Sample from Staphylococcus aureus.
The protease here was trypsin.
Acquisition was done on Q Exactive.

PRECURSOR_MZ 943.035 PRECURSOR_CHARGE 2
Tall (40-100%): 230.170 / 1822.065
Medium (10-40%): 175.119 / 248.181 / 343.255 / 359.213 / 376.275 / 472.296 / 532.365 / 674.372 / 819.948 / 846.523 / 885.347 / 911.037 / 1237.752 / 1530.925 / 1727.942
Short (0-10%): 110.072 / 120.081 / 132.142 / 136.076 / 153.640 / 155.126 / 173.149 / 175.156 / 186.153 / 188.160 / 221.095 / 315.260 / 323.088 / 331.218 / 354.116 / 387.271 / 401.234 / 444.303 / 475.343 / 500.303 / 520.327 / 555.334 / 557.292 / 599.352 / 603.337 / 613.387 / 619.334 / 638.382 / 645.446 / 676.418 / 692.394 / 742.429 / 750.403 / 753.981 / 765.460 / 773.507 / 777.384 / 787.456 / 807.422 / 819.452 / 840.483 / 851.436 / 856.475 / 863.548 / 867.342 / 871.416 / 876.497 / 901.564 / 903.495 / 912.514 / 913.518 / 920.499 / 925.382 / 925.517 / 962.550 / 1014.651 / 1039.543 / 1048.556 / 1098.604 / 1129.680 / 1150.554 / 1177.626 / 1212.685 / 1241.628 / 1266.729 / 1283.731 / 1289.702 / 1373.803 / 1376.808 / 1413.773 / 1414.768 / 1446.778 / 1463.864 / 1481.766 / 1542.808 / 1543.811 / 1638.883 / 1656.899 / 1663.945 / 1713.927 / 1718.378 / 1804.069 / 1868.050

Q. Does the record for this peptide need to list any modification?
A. Yes, as follows: a TMT 6/10/11-plex tag on the N-terminus, oxidation on M3 and a TMT 6/10/11-plex tag on K12.

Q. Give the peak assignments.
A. 376.275 -> y1, 475.343 -> y2, 532.365 -> y3, 645.446 -> y4, 773.507 -> y5, 901.564 -> y6, 1014.651 -> y7, 1129.680 -> y8, 1266.729 -> y9, 1413.773 -> y10, 359.213 -> b1, 472.296 -> b2, 619.334 -> b3, 871.416 -> b5, 555.334 -> b3-CH4SO, 692.394 -> b4-CH4SO, 807.422 -> b5-CH4SO, 920.499 -> b6-CH4SO, 1048.556 -> b7-CH4SO, 1289.702 -> b9-CH4SO, 331.218 -> a1, 444.303 -> a2, 911.037 -> precursor-CH4SO++, 110.072 -> imm H, 230.170 -> whole tag

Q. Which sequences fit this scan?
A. [TMT6plex]-ELM[Oxidation]HDLQQIGVK[TMT6plex]
Confidence: very high, 99%